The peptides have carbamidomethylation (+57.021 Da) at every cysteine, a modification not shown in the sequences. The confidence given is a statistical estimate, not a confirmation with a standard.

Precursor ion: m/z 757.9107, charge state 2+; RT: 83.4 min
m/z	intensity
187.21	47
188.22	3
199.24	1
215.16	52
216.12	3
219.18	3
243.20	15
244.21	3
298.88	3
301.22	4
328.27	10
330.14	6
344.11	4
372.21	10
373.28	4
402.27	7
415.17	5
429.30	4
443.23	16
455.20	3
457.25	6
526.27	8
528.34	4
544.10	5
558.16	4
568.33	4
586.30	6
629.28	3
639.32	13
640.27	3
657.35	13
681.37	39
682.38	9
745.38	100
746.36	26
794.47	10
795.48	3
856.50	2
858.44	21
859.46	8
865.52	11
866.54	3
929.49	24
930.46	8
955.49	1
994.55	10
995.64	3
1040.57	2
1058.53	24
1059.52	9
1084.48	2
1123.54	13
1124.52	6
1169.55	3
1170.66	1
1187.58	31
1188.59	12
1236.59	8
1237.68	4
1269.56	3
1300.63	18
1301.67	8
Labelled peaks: 301.22 (y3+ +GPK) | 402.27 (y4+ +T) | 745.38 (y7+ +PM(+15.99)V) | 858.44 (y8+ +I) | 929.49 (y9+ +A) | 1058.53 (y10+ +E) | 1187.58 (y11+ +E) | 1300.63 (y12+ +I) | 215.16 (b2+ +TI) | 328.27 (b3+ +I) | 457.25 (b4+ +E) | 586.30 (b5+ +E) | 657.35 (b6+ +A) | 1040.57 (y10-H2O+) | 1169.55 (y11-H2O+) | 568.33 (b5-H2O+) | 639.32 (b6-H2O+) | 187.21 (a2+) | 429.30 (a4+) | 629.28 (a6+) | 746.36 (y7+ iso1) | 859.46 (y8+ iso1) | 930.46 (y9+ iso1) | 1059.52 (y10+ iso1) | 1188.59 (y11+ iso1) | 1301.67 (y12+ iso1)
Peptide matches:
* TIIEEAIPM(+15.99)VTGPK, probability 0.95
Modifications: oxidation on M9
Order not fixed by the main ion series: T1-I2, P8-V10, G12-K14

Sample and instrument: This sample is of Danio rerio origin. The sample: material: extracellular vesicles. Proteins were proteolysed with trypsin. Instrument = LTQ Orbitrap; fragmentation = HCD. MS2 resolution: low (0.5 m/z tolerance).